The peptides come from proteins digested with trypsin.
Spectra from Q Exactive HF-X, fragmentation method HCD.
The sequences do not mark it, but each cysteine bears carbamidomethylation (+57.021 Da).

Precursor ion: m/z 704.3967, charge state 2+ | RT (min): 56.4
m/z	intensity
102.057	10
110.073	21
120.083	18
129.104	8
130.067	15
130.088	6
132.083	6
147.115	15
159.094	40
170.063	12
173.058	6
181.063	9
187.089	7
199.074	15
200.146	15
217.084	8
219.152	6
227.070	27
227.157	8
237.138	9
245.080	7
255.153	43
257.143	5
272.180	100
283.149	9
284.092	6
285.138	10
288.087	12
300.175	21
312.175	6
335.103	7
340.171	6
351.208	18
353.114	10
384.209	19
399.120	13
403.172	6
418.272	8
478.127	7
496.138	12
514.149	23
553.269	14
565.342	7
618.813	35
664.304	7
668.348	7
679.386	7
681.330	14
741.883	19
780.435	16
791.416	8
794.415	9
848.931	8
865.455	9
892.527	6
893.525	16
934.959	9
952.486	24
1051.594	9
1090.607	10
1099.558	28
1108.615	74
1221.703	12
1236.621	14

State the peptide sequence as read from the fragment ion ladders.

Converting the precursor at m/z 704.3967 (2+) to neutral mass gives 1406.779 Da.

In the y series, reading runs from the C-terminus and begins at water plus a proton (19.018):
y1 147.115: +128.097 = K
y(n) 418.272: +271.157 = an unread stretch
y(n) 565.342: +147.070 = F
y(n) 679.386: +114.044 = N
y(n) 780.435: +101.049 = T
y(n) 893.525: +113.090 = L/I
y(n) 1051.594: +158.069 = a gap that may be A + S, or G + T (this step gives no order)
y(n) 1108.615: +57.021 = G
y(n) 1221.703: +113.088 = L/I
From the last y ion to the intact peptide (MH+): 186.08 = W

What the steps support is WLG[158.069 Da]LTNF[271.157 Da]K; they leave the rest open. I and L are not distinguished.

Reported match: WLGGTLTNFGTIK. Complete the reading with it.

GT weighs 158.069, for the gap of 158.069.
GTI weighs 271.153, for the gap of 271.157.
The whole peptide comes to 1406.756 Da, against 1406.779 measured.

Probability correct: 99%
Marked peaks: {"a2": 272.18, "y11": 1108.62, "imm. W": 159.09, "b2": 300.18, "imm. F": 120.08, "y7": 780.44, "y8": 893.53, "y1": 147.12, "y12": 1221.70, "y11-H2O": 1090.61, "y10": 1051.59, "y1-H2O": 129.10, "y4": 418.27, "y6": 679.39, "y5": 565.34, "y1-NH3": 130.09}
Likely co-fragmented peptide: EDGDDVFVHFSAIQSDGFK/3 at m/z 705.00, with b2 245.08, y3 351.21, y5 553.27, y6 681.33, y7 794.42, y8 865.46, y9 952.49, y10 1099.56, y11 1236.62